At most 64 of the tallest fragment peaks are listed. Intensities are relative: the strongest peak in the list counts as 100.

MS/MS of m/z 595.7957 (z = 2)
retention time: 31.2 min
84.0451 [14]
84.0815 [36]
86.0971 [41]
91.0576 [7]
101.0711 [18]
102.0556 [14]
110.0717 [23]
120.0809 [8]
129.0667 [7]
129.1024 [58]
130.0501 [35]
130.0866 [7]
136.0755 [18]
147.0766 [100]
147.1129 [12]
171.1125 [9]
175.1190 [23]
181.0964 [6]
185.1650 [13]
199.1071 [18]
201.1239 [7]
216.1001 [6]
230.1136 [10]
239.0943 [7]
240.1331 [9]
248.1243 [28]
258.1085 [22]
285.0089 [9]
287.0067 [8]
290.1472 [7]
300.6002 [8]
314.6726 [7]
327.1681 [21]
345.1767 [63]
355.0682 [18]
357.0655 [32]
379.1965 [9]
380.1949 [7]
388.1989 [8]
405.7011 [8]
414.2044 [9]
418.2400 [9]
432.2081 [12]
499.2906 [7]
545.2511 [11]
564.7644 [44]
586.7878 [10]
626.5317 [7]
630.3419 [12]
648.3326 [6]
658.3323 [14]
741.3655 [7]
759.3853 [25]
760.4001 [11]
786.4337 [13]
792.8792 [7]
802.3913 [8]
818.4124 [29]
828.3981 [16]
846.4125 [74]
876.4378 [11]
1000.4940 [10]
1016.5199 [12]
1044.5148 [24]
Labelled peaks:
| m/z | ion |
|---|---|
| 84.0451 | E-H2O immonium |
| 86.0971 | L/I immonium |
| 101.0711 | Q immonium |
| 102.0556 | E immonium |
| 129.0667 | y1-H2O |
| 130.0501 | y1-NH3 |
| 147.0766 | y1 |
| 171.1125 | internal PT-CO |
| 181.0964 | internal PT-H2O |
| 199.1071 | internal PT |
| 230.1136 | y2-H2O |
| 248.1243 | y2 |
| 258.1085 | internal EQ |
| 327.1681 | y3-H2O |
| 345.1767 | y3 |
| 380.1949 | b6²⁺ |
| 432.2081 | y4 |
| 545.2511 | b4 |
| 586.7878 | precursor-H2O²⁺ |
| 630.3419 | a5 |
| 658.3323 | b5 |
| 741.3655 | b6-H2O |
| 759.3853 | b6 |
| 828.3981 | b7-H2O |
| 846.4125 | b7 |
| 1016.5199 | a9 |
| 1044.5148 | b9 |
Best candidate: REQMLTSPTQ, probability 99%
Modifications: none
Backbone bonds with an ion: 6 of 9
From protein: Acylglycerol kinase, mitochondrial (AGK, Q53H12)
Stretches of unproven order: R1-M4

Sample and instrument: Sample from Homo sapiens. The study asks which proteins interact with the previously uncharacterised protein CYYR1. HEK293 cells were transfected with GFP-CYYR1 or GFP alone, and lysates were purified on GFP-Trap resin and compared by label-free quantitative proteomics, with five biological replicates per condition. Sample conditions: strain: HEK293; material: cell lysate; extract: GFP-Trap affinity pull-down. Cleaved with trypsin. The spectra come from Q Exactive HF-X, and fragmentation was by HCD.